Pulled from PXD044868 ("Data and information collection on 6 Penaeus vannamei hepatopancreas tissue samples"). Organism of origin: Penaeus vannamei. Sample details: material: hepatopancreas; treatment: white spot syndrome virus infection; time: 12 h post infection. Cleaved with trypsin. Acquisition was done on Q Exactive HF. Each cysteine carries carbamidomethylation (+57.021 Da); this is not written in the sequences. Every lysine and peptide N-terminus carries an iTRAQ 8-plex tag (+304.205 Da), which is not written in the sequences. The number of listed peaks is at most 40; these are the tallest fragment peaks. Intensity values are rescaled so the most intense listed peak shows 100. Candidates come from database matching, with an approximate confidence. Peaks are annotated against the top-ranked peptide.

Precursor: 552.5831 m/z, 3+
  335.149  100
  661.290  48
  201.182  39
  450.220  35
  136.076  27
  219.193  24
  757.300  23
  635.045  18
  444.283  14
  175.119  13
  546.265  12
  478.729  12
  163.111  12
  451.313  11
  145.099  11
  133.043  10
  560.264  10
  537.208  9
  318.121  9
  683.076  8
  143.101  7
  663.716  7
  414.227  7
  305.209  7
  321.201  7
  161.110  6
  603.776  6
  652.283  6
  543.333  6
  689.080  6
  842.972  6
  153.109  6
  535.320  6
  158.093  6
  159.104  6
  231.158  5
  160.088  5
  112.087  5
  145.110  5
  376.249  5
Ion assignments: y1 +R = 175.119, y2 +C = 335.149, y4 +SD = 537.208, y6 +GY = 757.300, b1 2+ +R = 231.158, b4 2+ +YCD = 450.220, b5 2+ +G = 478.729, b6 2+ +Y = 560.264, b7 2+ +S = 603.776, b8 2+ +D = 661.290, y1-NH3 = 158.093, y2-NH3 = 318.121, b8-H2O 2+ = 652.283, Imm-R-NH3 = 112.087, Imm-C(cam) = 133.043, Imm-Y = 136.076, cleaved tag = 305.209
Assignment: RYCDGYSDCR
Match probability: 0.90
Runners-up: -
Mods: only the fixed ones
Elemental formula: C60[13C]7H102N21[15N]O23S2
Precursor error: +8.4 ppm
Share of listed intensity explained: 59%
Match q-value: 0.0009
Protein's organism: Penaeus vannamei
Neutral mass: 1654.727 Da